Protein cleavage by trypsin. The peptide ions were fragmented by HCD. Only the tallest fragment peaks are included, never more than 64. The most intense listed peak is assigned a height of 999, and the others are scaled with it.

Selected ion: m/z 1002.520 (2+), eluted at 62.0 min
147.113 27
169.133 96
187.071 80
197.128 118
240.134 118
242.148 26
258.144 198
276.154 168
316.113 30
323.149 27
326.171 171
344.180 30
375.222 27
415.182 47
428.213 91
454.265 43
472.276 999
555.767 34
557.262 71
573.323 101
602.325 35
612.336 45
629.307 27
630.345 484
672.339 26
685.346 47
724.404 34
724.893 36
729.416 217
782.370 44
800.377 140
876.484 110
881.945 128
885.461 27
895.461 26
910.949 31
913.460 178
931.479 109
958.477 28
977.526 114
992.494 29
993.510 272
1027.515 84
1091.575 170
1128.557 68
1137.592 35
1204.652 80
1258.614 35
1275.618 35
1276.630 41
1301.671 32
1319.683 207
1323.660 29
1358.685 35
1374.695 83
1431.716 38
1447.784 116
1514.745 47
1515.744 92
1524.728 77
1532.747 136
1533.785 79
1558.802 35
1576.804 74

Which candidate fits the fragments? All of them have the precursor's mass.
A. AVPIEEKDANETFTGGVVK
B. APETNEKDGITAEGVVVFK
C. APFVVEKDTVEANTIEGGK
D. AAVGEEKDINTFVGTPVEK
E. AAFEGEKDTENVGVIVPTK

AAVGEEKDINTFVGTPVEK (D).

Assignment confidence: 99%
Peak identities: 147.113 y1 | 276.154 y2 | 375.222 y3 | 472.276 y4 | 573.323 y5 | 630.345 y6 | 729.416 y7 | 876.484 y8 | 977.526 y9 | 1091.575 y10 | 1204.652 y11 | 1319.683 y12 | 1447.784 y13 | 724.404 y13^2 | 1576.804 y14 | 881.945 y16^2 | 931.479 y17^2 | 242.148 b3 | 428.213 b5 | 557.262 b6 | 685.346 b7 | 800.377 b8 | 913.460 b9 | 1027.515 b10 | 1128.557 b11 | 1275.618 b12 | 1374.695 b13 | 1431.716 b14 | 1532.747 b15 | 258.144 y2-H2O | 454.265 y4-H2O | 612.336 y6-H2O | 1301.671 y12-H2O | 1558.802 y14-H2O | 958.477 y18-NH3^2 | 782.370 b8-H2O | 895.461 b9-H2O | 555.767 b11-H2O^2 | 1258.614 b12-NH3 | 629.307 b12-H2O^2 | 1514.745 b15-H2O | 1515.744 b15-NH3 | 885.461 a9 | 993.510 precursor-H2O^2 | 169.133 internal-PV-CO | 187.071 internal-GE | 197.128 internal-PV | 316.113 internal-GEE | 326.171 internal-PVE | 415.182 internal-VGEE | 1276.630 b12 isotope